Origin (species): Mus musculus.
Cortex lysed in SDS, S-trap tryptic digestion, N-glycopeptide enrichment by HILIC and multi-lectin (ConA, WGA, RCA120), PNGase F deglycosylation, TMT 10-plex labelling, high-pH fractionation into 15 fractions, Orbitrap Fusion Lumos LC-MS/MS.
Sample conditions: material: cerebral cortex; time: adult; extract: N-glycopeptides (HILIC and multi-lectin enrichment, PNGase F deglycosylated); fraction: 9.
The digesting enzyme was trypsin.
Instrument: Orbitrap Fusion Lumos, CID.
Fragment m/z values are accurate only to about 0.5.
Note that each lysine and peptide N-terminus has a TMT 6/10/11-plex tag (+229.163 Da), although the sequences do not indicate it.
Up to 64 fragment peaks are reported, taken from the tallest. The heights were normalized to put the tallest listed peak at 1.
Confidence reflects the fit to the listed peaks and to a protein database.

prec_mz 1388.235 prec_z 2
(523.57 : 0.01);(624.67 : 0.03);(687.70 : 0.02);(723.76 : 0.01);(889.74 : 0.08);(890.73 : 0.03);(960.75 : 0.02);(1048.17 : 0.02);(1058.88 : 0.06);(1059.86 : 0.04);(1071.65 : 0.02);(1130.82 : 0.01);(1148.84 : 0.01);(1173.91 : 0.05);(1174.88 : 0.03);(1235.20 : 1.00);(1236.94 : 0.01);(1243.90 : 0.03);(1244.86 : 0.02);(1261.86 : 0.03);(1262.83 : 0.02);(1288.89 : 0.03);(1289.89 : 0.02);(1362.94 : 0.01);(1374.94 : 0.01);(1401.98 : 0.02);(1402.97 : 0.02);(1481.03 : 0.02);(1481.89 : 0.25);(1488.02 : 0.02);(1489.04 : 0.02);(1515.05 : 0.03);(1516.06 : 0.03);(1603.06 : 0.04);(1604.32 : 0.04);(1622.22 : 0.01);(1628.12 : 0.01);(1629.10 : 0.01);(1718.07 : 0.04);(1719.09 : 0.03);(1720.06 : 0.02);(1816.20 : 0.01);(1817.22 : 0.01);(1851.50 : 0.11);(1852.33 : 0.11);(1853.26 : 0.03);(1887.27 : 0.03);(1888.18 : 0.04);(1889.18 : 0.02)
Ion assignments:
y2 523.57
y3 624.67
y4 723.76
b6 889.74
b6+i 890.73
y7 1058.88
y7+i 1059.86
y8 1173.91
y8+i 1174.88
b10-H2O 1243.90
b10 1261.86
b10+i 1262.83
y9 1288.89
y9+i 1289.89
b11 1374.94
y10 1401.98
y10+i 1402.97
b12 1488.02
b12+i 1489.04
y11 1515.05
y11+i 1516.06
b13 1603.06
b14 1718.07
b14+i 1719.09
y15 1887.27
b16-H2O 1888.18
Interpretation: LNTESN(deam)ASTLLLDN(deam)STFVTFK
ID confidence: 75%
Close rivals: LN(deam)TESNASTLLLDN(deam)STFVTFK (prob. 20%)
Taxon: Mus musculus
Measured neutral mass: 2774.455 Da